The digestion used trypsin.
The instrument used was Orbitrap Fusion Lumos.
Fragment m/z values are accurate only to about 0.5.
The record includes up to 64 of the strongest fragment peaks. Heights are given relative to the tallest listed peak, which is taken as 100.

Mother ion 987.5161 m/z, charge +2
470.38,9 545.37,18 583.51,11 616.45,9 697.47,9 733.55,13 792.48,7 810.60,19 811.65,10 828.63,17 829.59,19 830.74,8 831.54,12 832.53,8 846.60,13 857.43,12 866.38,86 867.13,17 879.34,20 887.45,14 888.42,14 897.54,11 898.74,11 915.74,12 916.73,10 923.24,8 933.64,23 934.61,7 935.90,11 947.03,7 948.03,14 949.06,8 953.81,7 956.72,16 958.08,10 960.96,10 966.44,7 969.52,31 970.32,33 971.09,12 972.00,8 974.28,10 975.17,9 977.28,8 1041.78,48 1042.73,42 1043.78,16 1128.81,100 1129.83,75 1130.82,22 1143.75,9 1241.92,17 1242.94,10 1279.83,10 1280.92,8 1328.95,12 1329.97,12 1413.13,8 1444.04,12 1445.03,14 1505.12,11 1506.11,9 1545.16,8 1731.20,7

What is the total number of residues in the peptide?
19 residues in total.

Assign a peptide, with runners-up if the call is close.
TVAGTTDSISPITM(+15.99)LPEPK
Conf.: 90%

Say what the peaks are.
470.38 = y4; 583.51 = y5; 831.54 = y7; 1041.78 = y9; 1128.81 = y10; 1241.92 = y11; 1328.95 = y12; 1444.04 = y13; 733.55 = b8; 846.60 = b9; 933.64 = b10; 1143.75 = b12; 1731.20 = b17; 828.63 = b9-H2O; 832.53 = y7 isotope; 934.61 = b10 isotope; 1129.83 = y10 isotope; 1242.94 = y11 isotope; 1329.97 = y12 isotope

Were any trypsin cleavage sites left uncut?
Zero missed sites.

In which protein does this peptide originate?
Glycerol-3-phosphate dehydrogenase (SELMODRAFT_183439, D8SWW4), residues 353 to 371 (shared; other genes: 1).